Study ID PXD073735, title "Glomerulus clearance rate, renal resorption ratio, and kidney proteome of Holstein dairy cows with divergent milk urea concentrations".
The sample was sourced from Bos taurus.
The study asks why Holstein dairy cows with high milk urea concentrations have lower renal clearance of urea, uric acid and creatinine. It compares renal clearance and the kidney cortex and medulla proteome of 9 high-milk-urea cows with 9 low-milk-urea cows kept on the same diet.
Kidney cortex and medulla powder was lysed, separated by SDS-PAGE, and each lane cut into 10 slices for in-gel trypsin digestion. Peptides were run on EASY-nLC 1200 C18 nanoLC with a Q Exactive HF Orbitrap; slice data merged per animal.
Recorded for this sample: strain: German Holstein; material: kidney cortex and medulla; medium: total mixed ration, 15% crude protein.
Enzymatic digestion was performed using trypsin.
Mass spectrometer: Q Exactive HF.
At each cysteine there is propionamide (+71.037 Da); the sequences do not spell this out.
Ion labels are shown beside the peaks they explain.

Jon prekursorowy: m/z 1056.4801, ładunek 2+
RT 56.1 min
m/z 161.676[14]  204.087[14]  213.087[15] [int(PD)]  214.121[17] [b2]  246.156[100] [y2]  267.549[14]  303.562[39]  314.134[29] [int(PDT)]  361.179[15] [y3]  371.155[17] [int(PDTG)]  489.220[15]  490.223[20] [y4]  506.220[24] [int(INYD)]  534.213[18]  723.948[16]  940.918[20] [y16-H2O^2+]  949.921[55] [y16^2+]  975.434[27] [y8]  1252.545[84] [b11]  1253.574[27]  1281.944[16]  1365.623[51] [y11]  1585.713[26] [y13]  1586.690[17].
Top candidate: VNPDTGYINYDQLEEN(deam)AR, 90%
Modified residues: deamidation on N16 | Formula: C90H134N24O35 | Calculated mass: 2110.9443 Da | Precursor mass error: +0.6 ppm | Explained intensity: 72% | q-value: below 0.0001 | From protein: Serine hydroxymethyltransferase, cytosolic (SHMT1, Q5E9P9) | Residues: 174-191 | Precursor neutral mass: 2110.946 Da | Residues whose order the peaks leave open: V1-N2, P3-T5, G6-Y7, I8-Y10, Q12-E14, A17-R18